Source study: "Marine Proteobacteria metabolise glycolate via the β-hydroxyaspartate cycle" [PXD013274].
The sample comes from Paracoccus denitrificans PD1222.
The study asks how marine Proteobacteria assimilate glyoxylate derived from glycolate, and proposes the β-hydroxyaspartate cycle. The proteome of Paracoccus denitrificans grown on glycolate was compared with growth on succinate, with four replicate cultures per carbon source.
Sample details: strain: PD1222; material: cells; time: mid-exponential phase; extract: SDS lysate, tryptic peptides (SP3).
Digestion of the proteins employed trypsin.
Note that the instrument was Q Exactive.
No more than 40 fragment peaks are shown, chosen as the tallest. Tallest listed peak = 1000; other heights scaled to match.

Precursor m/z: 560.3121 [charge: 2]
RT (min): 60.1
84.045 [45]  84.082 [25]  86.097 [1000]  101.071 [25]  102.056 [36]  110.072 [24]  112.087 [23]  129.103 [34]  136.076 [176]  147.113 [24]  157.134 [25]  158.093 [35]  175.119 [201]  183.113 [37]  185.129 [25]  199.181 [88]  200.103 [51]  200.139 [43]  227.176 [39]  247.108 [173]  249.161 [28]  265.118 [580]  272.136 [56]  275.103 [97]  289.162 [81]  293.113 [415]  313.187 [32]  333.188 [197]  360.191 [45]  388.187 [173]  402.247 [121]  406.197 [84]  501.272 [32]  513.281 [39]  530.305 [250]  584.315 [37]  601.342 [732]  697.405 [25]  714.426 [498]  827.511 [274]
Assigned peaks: 84.045 = Imm-E-18; 86.097 = Imm-L/I; 101.071 = Imm-Q; 102.056 = a1; 112.087 = Imm-R-17; 136.076 = Imm-Y; 157.134 = int. LA-28; 158.093 = y1-17; 175.119 = y1; 185.129 = int. LA; 199.181 = int. LL-28; 200.103 = int. AQ; 227.176 = int. LL; 265.118 = a2; 272.136 = y2-17; 275.103 = b2-18; 289.162 = y2; 293.113 = b2; 313.187 = int. LAQ; 388.187 = b3-18; 402.247 = y3; 406.197 = b3; 501.272 = b4-18; 513.281 = y4-17; 530.305 = y4; 584.315 = y5-17; 601.342 = y5; 697.405 = y6-17; 714.426 = y6; 827.511 = y7
Proposed sequence: EYLLAQINR
Reliability: very strong
PTMs: none
Calculated monoisotopic mass: 1118.6084 Da
Mass error: +1.1 ppm
Cleavages seen: 7 of 8
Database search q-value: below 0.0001
From protein: Nif-specific regulatory protein (Pden_4127, A1B9J7)
Taxon: Paracoccus denitrificans